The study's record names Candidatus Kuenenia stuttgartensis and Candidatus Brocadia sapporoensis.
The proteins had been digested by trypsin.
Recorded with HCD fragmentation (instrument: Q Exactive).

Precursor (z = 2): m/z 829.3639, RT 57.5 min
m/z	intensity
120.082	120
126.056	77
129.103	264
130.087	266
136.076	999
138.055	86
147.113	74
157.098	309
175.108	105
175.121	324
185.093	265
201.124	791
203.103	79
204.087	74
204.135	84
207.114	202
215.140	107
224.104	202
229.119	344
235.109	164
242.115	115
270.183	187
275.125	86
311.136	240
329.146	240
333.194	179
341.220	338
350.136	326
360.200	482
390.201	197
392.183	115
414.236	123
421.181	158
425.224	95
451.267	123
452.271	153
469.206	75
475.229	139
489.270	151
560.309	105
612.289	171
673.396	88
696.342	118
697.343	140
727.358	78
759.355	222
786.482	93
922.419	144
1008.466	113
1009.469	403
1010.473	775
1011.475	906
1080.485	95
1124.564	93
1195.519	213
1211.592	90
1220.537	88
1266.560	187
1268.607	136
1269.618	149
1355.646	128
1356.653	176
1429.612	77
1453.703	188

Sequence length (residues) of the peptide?
Peptide length = 15 residues.

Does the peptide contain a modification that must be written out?
Yes. Present: formylation on S5.

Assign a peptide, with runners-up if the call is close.
DIYAS[Formyl]GTYFHDGGAR
Estimated confidence: good, 90%
Other contenders: none

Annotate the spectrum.
175.121 (y1), 360.200 (y4), 475.229 (y5), 612.289 (y6), 759.355 (y7), 922.419 (y8), 1080.485 (y10), 1195.519 (y11), 1266.560 (y12), 1429.612 (y13), 229.119 (b2), 392.183 (b3), 201.124 (a2), 350.136 (internal-YAS[Formyl]), 469.206 (internal-GTYF), 120.082 (Imm-F), 136.076 (Imm-Y)

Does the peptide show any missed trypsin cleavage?
It has none.

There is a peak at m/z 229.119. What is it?
m/z 229.119 represents b2, namely the first 2 residues (DI), charge 1+.

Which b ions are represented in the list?
b2 and b3.